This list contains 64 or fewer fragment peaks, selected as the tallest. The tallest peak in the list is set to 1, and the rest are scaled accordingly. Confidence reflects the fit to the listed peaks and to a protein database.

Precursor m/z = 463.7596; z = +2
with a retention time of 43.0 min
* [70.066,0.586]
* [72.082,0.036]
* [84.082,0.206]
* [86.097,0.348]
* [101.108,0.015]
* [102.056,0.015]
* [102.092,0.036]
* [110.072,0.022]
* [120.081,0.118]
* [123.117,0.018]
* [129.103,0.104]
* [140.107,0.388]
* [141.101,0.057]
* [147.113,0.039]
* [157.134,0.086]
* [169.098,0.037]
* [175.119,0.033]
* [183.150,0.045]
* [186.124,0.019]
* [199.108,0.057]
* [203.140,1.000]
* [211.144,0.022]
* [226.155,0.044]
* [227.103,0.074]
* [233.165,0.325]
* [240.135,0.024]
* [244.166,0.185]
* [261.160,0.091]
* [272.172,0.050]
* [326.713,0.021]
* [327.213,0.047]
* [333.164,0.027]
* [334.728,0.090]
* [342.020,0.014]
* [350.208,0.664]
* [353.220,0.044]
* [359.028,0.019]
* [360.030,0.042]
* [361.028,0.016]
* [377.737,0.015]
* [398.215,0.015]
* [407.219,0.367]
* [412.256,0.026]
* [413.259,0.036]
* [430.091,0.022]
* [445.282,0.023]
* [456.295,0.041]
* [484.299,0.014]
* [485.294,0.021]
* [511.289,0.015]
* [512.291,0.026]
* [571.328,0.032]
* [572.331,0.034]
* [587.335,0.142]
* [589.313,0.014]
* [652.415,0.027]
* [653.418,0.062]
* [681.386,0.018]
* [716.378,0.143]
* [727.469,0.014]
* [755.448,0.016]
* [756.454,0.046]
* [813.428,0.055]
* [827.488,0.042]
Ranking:
1. LPEMK[Propionyl]PR | high
PTMs: propionylation on K5
Chemical formula: C41H71N11O11S
Calculated monoisotopic mass: 925.5055 Da
Precursor error: -0.9 ppm
Explained intensity: 29%
Bond coverage: 6 of 6
Protein match: Protein AAR2 homolog (AAR2, Q9Y312)
Location: 195-201
Precursor neutral mass: 925.505 Da
Assigned peaks:
70.066 → immonium P
86.097 → immonium L/I
102.056 → immonium E
175.119 → y1
183.150 → a2
211.144 → b2
272.172 → y2
398.215 → y6-18^2+
407.219 → y6^2+
456.295 → y3
587.335 → y4
716.378 → y5
813.428 → y6

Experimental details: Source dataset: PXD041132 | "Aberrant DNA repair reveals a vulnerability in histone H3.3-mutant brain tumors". Species: Homo sapiens. The study asks how pediatric glioma histone H3.3 mutations (K27M, G34R, G34V) affect histone modifications alongside aberrant DNA repair. U2OS cells expressing SNAP-tagged wild-type or mutant H3.3 were extracted, and histone bands were profiled for post-translational modifications by label-free LC-MS/MS, with solvent blanks included. Sample conditions: strain: U2OS; material: cells (histone gel bands from total extract). The protease used was trypsin. Instrument: Q Exactive HF, HCD.